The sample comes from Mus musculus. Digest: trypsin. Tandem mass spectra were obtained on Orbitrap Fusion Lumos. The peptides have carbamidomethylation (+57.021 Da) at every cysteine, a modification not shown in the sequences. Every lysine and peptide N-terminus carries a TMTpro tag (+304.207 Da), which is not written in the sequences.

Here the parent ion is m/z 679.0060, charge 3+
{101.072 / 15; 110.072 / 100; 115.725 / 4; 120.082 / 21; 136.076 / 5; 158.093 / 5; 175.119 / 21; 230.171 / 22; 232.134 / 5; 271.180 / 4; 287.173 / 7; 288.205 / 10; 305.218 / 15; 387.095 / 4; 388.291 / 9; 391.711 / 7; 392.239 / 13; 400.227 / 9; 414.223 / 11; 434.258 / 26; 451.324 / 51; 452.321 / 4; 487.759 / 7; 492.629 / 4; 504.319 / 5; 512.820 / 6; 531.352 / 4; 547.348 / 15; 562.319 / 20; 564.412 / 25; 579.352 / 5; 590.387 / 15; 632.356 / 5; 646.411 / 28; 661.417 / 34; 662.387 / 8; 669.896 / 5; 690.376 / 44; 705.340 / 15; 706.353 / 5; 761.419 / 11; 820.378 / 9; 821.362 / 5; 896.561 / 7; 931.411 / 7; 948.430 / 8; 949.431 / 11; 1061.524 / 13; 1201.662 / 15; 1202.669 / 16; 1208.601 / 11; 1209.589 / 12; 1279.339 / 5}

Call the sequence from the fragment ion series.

Given a precursor m/z of 679.0060 and a charge of 3+, the neutral mass equals 2033.996 Da.

Beginning at water plus a proton (19.018), read the y ions from the C-terminus:
y1 175.119: +156.101 = R
y2 288.205: +113.086 = L/I
y ion 705.340: +417.135 = a stretch that the mass alone does not identify
y ion 820.378: +115.038 = D
y ion 948.430: +128.052 = Q
y ion 1061.524: +113.094 = L/I
y ion 1208.601: +147.077 = F
Spacing between the final y ion and MH+: 826.40 = a stretch that the mass alone does not identify

b series, N-terminal end first, starting from the mass of a proton (1.007):
b1 434.258: +433.251 = E with the terminal +304.21
b2 562.319: +128.061 = Q
b3 690.376: +128.057 = Q

Between the cleavages of b 690.376 and y 1208.601, by the precursor mass: 137.03 = H

Sequence with mass gaps: EQQHFLQD<gap 417.135>LR. L = Leu or Ile.

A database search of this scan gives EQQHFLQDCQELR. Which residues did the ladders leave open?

417.135 Da is C[Carbamidomethyl]QE, whose residues add up to 417.132.
Peptide mass: 2033.991 Da (calculated).

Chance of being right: 0.99
Fragment ions: Imm-Q 101.07 | Imm-H 110.07 | Imm-F 120.08 | y1-NH3+ 158.09 | y1+ 175.12 | y2-NH3+ 271.18 | y2+ 288.21 | cleaved tag 305.22 | y3-NH3+ 400.23 | b4++ 414.22 | b1+ 434.26 | b5++ 487.76 | b2+ 562.32 | a3+ 662.39 | b3+ 690.38 | y5+ 705.34 | y6+ 820.38 | y7-NH3+ 931.41 | y7+ 948.43 | y8+ 1061.52 | y9+ 1208.60